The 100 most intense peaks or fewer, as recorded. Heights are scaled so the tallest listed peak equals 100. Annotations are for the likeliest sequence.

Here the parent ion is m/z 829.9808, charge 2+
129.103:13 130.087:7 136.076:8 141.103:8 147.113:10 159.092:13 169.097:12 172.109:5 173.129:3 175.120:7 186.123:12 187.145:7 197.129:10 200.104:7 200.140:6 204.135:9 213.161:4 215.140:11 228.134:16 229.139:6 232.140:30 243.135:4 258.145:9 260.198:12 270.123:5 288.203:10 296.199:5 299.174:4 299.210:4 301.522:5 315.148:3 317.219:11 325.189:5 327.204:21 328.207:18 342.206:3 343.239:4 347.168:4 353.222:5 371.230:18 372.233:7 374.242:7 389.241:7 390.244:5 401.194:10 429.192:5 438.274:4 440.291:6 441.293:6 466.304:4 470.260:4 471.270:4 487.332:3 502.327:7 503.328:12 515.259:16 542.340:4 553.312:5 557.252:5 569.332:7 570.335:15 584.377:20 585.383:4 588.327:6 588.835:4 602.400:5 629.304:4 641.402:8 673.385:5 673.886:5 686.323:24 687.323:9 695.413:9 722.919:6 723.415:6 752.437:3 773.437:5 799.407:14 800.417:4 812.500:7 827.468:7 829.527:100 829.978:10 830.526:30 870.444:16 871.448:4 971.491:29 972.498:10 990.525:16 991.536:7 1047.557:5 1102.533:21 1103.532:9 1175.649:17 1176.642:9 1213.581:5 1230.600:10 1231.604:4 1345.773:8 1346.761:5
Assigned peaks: 147.113 -> y1 +K, 260.198 -> y2 +L, 317.219 -> y3 +G, 487.332 -> y5 +GL, 584.377 -> y6 +P, 827.468 -> y8 +DQ, 990.525 -> y9 +Y, 1175.649 -> y10 +K[Carbamidomethyl], 588.327 -> y10++, 1345.773 -> y12 +GI, 673.385 -> y12++, 722.919 -> y13++ +V, 773.437 -> y14++ +T, 215.140 -> b2 +IT, 371.230 -> b4 +VG, 129.103 -> y1-H2O, 130.087 -> y1-NH3, 299.210 -> y3-H2O, 695.413 -> y7-NH3, 197.129 -> b2-H2O, 296.199 -> b3-H2O, 353.222 -> b4-H2O, 466.304 -> b5-H2O, 187.145 -> a2, 829.978 -> parent++, 228.134 -> int GLG, 258.145 -> int TVG, 325.189 -> int PGLG, 438.274 -> int PGLGL, 136.076 -> immonium Y, 229.139 -> int GLG iso1, 372.233 -> b4 iso1, 585.383 -> y6 iso1, 673.886 -> y12++ iso1, 723.415 -> y13++ iso1, 991.536 -> y9 iso1
ID: ITVGIK[Carbamidomethyl]YDQPGLGLK
Assignment confidence: 0.75
Measured neutral mass: 1657.947 Da

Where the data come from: This sample is of Streptomyces peucetius subsp. caesius origin. Enzyme used for proteolysis: trypsin. MS/MS on Q Exactive HF, fragmentation by HCD.